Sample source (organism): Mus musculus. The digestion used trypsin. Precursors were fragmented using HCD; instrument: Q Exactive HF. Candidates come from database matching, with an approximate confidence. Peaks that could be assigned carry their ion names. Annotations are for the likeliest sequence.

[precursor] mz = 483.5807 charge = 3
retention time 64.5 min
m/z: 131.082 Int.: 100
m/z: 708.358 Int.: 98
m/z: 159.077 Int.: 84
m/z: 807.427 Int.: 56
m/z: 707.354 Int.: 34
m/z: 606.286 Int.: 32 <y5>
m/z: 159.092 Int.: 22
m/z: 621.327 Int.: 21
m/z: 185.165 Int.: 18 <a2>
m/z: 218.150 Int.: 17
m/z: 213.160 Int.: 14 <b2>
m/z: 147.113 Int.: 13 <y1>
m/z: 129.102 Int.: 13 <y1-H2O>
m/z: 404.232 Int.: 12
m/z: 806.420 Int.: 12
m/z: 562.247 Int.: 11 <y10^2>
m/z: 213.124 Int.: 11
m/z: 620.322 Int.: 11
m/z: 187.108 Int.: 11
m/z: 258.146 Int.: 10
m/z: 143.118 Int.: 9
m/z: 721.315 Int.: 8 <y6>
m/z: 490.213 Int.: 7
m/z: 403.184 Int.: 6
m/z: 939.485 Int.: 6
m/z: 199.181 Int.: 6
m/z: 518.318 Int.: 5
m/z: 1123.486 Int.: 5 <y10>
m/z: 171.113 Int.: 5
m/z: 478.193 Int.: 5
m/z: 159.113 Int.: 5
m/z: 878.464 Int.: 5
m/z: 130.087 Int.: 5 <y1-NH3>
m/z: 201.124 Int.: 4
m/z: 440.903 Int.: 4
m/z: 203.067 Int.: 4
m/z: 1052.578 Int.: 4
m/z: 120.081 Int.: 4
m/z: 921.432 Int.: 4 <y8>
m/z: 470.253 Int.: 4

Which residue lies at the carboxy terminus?
Lysine (K).

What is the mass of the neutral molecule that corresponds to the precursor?
1447.720 Da, obtained as 3 × (m/z − 1.00728).

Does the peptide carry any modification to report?
No, there is none to report.

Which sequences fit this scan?
VLISDSLDPCCRK, probability 99%
Likely interfering peptide: SAVSCLWAK (2+, m/z 482.75): b2 = 159.077; y2 = 218.150; b3 = 258.146; y3 = 404.232; y5 = 620.322; y6 = 707.354; y7 = 806.420